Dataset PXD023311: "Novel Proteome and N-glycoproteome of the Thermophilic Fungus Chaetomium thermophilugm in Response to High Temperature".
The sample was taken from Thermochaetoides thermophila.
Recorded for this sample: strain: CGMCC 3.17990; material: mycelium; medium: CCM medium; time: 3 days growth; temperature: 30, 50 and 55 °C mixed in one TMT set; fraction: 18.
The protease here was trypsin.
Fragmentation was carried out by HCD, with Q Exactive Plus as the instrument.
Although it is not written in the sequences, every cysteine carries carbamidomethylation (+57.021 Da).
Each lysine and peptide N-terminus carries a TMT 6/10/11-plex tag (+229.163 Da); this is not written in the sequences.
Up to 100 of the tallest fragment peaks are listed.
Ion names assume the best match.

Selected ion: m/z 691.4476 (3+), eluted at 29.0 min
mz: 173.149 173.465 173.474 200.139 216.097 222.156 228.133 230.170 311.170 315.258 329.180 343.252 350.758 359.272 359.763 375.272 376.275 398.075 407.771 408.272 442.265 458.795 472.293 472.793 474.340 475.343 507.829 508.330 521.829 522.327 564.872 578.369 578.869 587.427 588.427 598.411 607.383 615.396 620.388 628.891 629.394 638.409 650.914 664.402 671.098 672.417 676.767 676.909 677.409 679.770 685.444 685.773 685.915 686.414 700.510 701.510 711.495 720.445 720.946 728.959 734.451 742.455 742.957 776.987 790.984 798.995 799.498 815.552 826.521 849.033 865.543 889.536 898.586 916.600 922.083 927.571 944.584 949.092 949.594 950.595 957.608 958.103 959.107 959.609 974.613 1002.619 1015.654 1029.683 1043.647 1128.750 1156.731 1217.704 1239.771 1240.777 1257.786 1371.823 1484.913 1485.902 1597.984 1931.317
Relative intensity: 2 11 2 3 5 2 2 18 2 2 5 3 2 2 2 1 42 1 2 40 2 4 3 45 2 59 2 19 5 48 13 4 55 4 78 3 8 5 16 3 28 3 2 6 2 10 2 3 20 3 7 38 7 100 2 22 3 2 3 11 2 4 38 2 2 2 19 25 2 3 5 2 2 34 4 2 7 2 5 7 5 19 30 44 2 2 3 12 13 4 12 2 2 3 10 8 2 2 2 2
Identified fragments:
376.275  y1
475.343  y2
588.427  y3
701.510  y4
916.600  y6
1029.683  y7
1128.750  y8
865.543  y11++
343.252  b1
700.510  b2
350.758  b2++
408.272  b3++
944.584  b4
472.793  b4++
1043.647  b5
522.327  b5++
1156.731  b6
578.869  b6++
1257.786  b7
629.394  b7++
1371.823  b8
686.414  b8++
1484.913  b9
742.957  b9++
1597.984  b10
799.498  b10++
849.033  b11++
898.586  y6-H2O
1239.771  b7-H2O
620.388  b7-H2O++
677.409  b8-H2O++
790.984  b10-NH3++
315.258  a1
1015.654  a5
685.444  parent-H2O+++
685.773  parent-NH3+++
200.139  int NI-CO
216.097  int TN
228.133  int NI
311.170  int ITN-H2O
329.180  int ITN
442.265  int ITNI
230.170  whole tag
1240.777  b7-H2O iso1
Likeliest peptide: IKDEVITNILVK
Probability correct: 99%
Chemical formula: C87[13C]12H173N18[15N]3O25
Theoretical neutral mass: 2071.3225 Da
Precursor error: -0.7 ppm
Share of listed intensity explained: 72%
Backbone bonds with an ion: 11 of 11
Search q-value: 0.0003
Protein match: Eukaryotic translation initiation factor 3 subunit K (CTHT_0019100, G0S2Z7)
Residues: 71-82
Precursor neutral mass: 2071.321 Da
Residues whose order the peaks leave open: none